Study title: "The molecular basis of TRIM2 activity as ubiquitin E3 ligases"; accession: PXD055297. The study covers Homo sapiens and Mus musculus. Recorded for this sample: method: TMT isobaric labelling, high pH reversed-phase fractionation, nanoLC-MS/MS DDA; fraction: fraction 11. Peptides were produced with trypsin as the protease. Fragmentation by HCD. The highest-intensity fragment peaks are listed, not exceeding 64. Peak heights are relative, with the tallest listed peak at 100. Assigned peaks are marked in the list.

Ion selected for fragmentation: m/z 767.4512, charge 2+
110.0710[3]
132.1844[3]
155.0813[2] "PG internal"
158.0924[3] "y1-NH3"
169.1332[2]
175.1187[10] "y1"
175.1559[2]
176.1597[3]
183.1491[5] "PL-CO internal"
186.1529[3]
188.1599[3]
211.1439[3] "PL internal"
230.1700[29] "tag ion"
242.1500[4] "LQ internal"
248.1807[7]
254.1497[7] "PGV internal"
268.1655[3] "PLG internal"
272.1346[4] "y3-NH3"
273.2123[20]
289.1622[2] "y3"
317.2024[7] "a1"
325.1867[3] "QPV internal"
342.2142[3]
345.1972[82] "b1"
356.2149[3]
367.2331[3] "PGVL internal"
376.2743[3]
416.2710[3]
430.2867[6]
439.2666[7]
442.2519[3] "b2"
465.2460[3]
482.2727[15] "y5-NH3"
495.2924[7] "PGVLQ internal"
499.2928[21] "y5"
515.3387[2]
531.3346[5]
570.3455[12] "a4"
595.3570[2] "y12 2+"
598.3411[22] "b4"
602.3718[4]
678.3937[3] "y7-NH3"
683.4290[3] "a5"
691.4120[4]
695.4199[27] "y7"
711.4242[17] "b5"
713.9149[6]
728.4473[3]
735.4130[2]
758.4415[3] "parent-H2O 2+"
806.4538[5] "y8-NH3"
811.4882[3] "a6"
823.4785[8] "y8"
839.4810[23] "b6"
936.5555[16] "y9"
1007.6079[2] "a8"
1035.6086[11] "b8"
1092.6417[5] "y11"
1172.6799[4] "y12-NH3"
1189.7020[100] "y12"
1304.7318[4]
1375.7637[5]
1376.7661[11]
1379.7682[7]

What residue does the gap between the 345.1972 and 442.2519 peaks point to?
The separation is 97.0547, consistent with proline (P) at residue mass 97.0528.

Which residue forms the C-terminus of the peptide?
Arginine [R].

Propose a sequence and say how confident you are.
[+229.1629]-DPGVLQPVPLGGR
Confidence in the match: 99%

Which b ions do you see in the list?
b1, b2, b4, b5, b6 and b8.

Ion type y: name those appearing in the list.
y1, y3, y5, y7, y8, y9, y11 and y12.